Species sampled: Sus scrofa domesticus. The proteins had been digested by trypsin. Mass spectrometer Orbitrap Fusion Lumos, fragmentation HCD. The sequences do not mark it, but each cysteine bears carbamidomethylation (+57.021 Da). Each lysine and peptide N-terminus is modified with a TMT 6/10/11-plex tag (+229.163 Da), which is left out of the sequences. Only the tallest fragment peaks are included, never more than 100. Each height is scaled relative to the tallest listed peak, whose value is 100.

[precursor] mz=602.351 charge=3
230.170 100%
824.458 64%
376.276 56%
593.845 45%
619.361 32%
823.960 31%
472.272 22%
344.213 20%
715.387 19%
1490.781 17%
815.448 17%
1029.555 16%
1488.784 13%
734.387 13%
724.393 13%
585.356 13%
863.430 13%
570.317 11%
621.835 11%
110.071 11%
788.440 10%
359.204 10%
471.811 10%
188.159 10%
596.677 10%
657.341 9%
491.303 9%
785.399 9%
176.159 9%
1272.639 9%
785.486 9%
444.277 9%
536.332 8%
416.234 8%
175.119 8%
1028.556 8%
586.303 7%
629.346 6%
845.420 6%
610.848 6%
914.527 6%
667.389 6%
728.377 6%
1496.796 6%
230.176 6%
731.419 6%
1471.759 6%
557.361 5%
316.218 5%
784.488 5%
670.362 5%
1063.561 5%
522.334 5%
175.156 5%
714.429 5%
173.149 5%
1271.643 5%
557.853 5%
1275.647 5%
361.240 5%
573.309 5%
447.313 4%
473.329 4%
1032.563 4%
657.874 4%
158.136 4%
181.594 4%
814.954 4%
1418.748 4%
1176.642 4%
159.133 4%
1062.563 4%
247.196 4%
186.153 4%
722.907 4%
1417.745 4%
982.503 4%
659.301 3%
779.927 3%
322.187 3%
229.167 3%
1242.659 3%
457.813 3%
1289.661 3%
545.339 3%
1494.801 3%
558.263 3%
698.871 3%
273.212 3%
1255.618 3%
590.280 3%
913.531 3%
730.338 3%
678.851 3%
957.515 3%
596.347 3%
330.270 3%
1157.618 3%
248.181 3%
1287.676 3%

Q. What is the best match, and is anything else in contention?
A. NQLKEDQDK (99%)

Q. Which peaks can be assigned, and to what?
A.
- intact tag, 230.170
- a1, 316.218
- b1, 344.213
- y1, 376.276
- a2, 444.277
- b4^2+, 471.811
- b2, 472.272
- y2, 491.303
- b5^2+, 536.332
- a3, 557.361
- b3, 585.356
- b6^2+, 593.845
- precursor-H2O^3+, 596.347
- precursor-NH3^3+, 596.677
- y6^2+, 610.848
- y3, 619.361
- b7^2+, 657.874
- y7^2+, 667.389
- b8^2+, 715.387
- y8-NH3^2+, 722.907
- y8^2+, 731.419
- y4, 734.387
- y5-H2O, 845.420
- y5, 863.430